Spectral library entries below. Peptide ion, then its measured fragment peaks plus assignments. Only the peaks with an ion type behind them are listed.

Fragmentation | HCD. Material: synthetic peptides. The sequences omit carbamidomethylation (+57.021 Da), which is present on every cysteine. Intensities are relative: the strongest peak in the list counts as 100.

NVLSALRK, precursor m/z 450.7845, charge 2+
mz = 129.1021, RelativeIntensity = 2, id = y_1-H2O+;
mz = 147.1125, RelativeIntensity = 2, id = y_1+;
mz = 186.1237, RelativeIntensity = 73, id = a_2+;
mz = 201.1221, RelativeIntensity = 1, id = internal LS;
mz = 214.1185, RelativeIntensity = 45, id = b_2+;
mz = 303.2141, RelativeIntensity = 2, id = y_2+;
mz = 310.1766, RelativeIntensity = 1, id = b_3-NH3+;
mz = 327.2025, RelativeIntensity = 10, id = b_3+;
mz = 344.2292, RelativeIntensity = 15, id = y_6++;
mz = 393.7638, RelativeIntensity = 5, id = y_7++;
mz = 414.2359, RelativeIntensity = 1, id = b_4+;
mz = 416.2975, RelativeIntensity = 4, id = y_3+;
mz = 441.7770, RelativeIntensity = 1, id = p-H2O++;
mz = 442.2748, RelativeIntensity = 8, id = p-NH3++;
mz = 487.3344, RelativeIntensity = 8, id = y_4+;
mz = 556.3547, RelativeIntensity = 1, id = y_5-H2O+;
mz = 574.3669, RelativeIntensity = 49, id = y_5+;
mz = 669.4363, RelativeIntensity = 2, id = y_6-H2O+;
mz = 687.4508, RelativeIntensity = 100, id = y_6+;
mz = 754.4496, RelativeIntensity = 1, id = b_7+;
mz = 786.5187, RelativeIntensity = 1, id = y_7+
Match probability: 99%